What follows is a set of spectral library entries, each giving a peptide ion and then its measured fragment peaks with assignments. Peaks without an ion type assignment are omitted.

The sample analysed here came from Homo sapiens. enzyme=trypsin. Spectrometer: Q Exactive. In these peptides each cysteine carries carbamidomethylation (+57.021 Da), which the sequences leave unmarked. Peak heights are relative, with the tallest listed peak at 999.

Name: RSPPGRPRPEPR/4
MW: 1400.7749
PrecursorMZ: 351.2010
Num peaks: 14
175.12 48 y1
244.14 48 b2
272.17 87 y2
531.30 12 y9++
751.42 29 y6
887.49 33 b8-NH3
904.52 17 b8
947.51 56 y8-NH3
1044.57 67 y9-NH3
1102.62 12 a10
1130.62 36 b10
1158.65 26 y10
1245.68 54 y11
1401.78 999 precursor
Estimated confidence: high, 99%

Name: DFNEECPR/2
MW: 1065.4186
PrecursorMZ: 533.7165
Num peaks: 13
158.09 30 y1-NH3
175.12 122 y1
235.11 735 a2
263.10 103 b2
272.17 190 y2
415.17 27 y3-NH3
432.20 285 y3
543.23 28 y4-H2O
561.24 409 y4
672.28 58 y5-H2O
690.29 393 y5
787.30 318 y6-NH3
804.33 999 y6
Estimated confidence: high, 99%

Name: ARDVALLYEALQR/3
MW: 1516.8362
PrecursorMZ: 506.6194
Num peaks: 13
175.12 258 y1
286.15 34 y2-NH3
303.18 29 y2
416.26 100 y3
470.27 57 y4-NH3
487.30 660 y4
513.28 353 b5
616.34 654 y5
626.36 999 b6
711.45 131 a7
739.44 743 b7
779.40 903 y6
902.51 46 b8
Estimated confidence: high, 99%